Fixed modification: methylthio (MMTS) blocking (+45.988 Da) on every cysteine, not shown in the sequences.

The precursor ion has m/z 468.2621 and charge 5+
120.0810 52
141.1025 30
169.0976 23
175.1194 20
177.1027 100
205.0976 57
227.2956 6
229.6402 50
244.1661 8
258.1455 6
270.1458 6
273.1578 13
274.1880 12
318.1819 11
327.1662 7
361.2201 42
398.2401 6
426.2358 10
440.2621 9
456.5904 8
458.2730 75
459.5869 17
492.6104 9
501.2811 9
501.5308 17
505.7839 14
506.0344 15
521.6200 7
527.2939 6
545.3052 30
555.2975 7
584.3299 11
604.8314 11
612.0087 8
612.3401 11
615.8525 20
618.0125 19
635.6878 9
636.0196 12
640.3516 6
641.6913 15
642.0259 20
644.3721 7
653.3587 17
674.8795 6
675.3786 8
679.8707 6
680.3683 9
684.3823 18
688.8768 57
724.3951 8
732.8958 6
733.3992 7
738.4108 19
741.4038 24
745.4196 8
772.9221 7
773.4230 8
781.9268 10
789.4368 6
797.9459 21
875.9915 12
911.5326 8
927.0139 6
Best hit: GFLPATGVLNHYRPVAVSPSVR
Confidence: 99%
Other contenders: none in contention
Elemental formula: C107H169N31O28; Calculated mass: 2336.2753 Da; Explained intensity: 70%; Bonds covered: 16 of 21; Precursor neutral mass: 2336.274 Da
Ions assigned: {"120.0810": "Imm-F", "141.1025": "int(PA-CO)", "169.0976": "int(PA)", "175.1194": "y_1+", "177.1027": "a_2+", "205.0976": "b_2+", "229.6402": "y_4++", "258.1455": "int(TGV)", "270.1458": "int(PAT)", "273.1578": "y_5++", "274.1880": "y_2+", "318.1819": "b_3+", "327.1662": "int(PATG)", "361.2201": "y_3+", "426.2358": "int(PATGV)", "440.2621": "y_4-H2O+", "456.5904": "y_12+++", "458.2730": "y_4+", "527.2939": "y_5-H2O+", "545.3052": "y_5+", "584.3299": "y_16+++", "615.8525": "y_11++", "618.0125": "y_17+++", "641.6913": "y_18+++", "642.0259": "y_18+++ iso1", "644.3721": "y_6+", "675.3786": "y_12-H2O++", "684.3823": "y_12++", "732.8958": "y_13-NH3++", "733.3992": "y_13-NH3++ iso1", "741.4038": "y_13++", "789.4368": "y_14-NH3++", "797.9459": "y_14++", "875.9915": "y_16++", "911.5326": "y_9+"}

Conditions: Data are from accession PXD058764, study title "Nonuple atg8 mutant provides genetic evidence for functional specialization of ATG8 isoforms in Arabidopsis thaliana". Derived from Arabidopsis thaliana. Sample details: strain: Col-0; material: seedlings, 7-day-old; extract: streptavidin pull-down of biotinylated proteins, on-bead trypsin digest. Enzyme: trypsin. Fragmentation: HCD; instrument: Orbitrap Exploris 480.